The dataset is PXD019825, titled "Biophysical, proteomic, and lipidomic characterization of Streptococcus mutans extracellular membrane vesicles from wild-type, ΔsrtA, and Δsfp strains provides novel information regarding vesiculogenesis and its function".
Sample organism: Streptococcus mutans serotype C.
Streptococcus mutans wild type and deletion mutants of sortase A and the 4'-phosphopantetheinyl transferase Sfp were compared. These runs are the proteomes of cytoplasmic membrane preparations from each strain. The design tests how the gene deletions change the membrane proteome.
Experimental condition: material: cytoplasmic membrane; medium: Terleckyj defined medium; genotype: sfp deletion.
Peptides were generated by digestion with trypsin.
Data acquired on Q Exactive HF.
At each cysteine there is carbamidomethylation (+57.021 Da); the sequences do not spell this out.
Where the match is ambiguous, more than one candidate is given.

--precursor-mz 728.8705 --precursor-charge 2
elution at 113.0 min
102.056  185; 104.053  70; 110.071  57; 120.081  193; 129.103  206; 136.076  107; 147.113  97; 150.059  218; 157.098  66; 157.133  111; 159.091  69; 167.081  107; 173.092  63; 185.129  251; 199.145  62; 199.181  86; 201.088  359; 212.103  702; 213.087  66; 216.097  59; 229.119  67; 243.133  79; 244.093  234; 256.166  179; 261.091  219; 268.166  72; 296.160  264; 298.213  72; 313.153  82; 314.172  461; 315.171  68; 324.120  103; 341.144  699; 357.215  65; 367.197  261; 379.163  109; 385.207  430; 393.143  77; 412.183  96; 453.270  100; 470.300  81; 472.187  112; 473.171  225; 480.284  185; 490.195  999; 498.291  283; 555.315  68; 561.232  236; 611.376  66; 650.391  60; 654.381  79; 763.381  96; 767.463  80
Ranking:
* EALALLGVEAPNEM - 0.99
Mods: none
Theoretical neutral mass: 1455.7279 Da
Precursor error: -1.0 ppm
Share of listed intensity explained: 82%
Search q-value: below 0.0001
Neutral mass: 1455.726 Da
Residues the ladder does not order: E1-A2, G7-V8, N12-E13
Peak annotations:
150.06  y1 +M
393.14  y3 +NE
490.20  y4 +P
561.23  y5 +A
201.09  b2 +EA
314.17  b3 +L
385.21  b4 +A
498.29  b5 +L
611.38  b6 +L
767.46  b8 +GV
261.09  y2-H2O
472.19  y4-H2O
473.17  y4-NH3
296.16  b3-H2O
367.20  b4-H2O
480.28  b5-H2O
650.39  b7-H2O
102.06  a1
173.09  a2
357.22  a4
470.30  a5
129.10  GV-CO internal
157.10  GV internal
157.13  AL-CO internal
185.13  AL internal
212.10  PN internal
216.10  NE-CO internal
229.12  VE internal
244.09  NE internal
256.17  ALA internal
298.21  LAL internal
341.14  PNE internal
412.18  EAPN internal
104.05  M immonium